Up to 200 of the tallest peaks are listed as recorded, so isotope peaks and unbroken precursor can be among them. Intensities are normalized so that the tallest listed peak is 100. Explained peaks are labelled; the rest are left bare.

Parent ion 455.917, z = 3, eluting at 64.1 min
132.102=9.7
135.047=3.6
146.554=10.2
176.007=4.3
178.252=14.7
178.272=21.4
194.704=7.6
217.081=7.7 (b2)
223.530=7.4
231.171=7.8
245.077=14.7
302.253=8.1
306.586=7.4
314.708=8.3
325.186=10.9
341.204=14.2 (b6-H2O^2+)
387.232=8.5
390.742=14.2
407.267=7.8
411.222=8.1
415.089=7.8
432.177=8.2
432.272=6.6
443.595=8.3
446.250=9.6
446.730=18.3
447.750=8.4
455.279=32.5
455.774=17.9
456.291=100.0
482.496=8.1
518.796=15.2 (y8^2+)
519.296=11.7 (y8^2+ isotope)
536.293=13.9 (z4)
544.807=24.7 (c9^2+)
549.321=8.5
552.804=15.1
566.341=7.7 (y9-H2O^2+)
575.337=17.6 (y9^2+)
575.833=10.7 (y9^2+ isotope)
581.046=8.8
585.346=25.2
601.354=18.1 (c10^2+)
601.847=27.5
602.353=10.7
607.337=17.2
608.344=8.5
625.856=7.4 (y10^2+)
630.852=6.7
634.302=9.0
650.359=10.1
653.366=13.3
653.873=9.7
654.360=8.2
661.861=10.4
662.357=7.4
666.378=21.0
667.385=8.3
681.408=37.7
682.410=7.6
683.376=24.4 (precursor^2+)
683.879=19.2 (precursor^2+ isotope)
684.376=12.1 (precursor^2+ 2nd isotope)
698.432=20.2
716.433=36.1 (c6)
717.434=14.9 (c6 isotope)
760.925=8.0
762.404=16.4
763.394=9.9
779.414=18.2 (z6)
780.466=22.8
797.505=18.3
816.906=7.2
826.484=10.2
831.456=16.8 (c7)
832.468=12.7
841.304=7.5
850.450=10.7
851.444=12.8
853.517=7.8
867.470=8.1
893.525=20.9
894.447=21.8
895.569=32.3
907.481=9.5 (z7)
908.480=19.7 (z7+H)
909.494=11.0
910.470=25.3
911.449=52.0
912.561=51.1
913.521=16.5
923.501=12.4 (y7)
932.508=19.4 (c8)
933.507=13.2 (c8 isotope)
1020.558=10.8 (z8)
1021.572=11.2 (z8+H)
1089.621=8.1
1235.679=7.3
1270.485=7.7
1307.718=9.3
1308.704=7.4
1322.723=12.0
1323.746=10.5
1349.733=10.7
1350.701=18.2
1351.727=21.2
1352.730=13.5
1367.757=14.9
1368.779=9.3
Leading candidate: DTILQKDTRLY, probability 99%
Chemical formula: C60H100N16O20
Explained intensity: 24%
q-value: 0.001
Protein match: Eukaryotic translation initiation factor 2 subunit 2 (EIF2S2, P20042)
Location: 288-298
Measured neutral mass: 1364.729 Da

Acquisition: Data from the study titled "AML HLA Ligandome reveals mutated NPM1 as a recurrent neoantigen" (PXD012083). The sample was prepared from Homo sapiens. The study profiles HLA class I and class II (HLA-DR) ligandomes of primary acute myeloid leukemia tumor samples and two AML cell lines to look for endogenous neoantigens from recurrent shared mutations such as NPM1. Thirteen patient PBMC samples were each measured three times with complementary acquisition methods on an Orbitrap Elite, and the cell lines were measured on a Fusion Lumos. Experimental condition: clinical group: acute myeloid leukemia; extract: HLA-bound peptides (immunoprecipitation). Protease treatment was omitted before the peptides were measured. Note that fragmentation was by EThcD.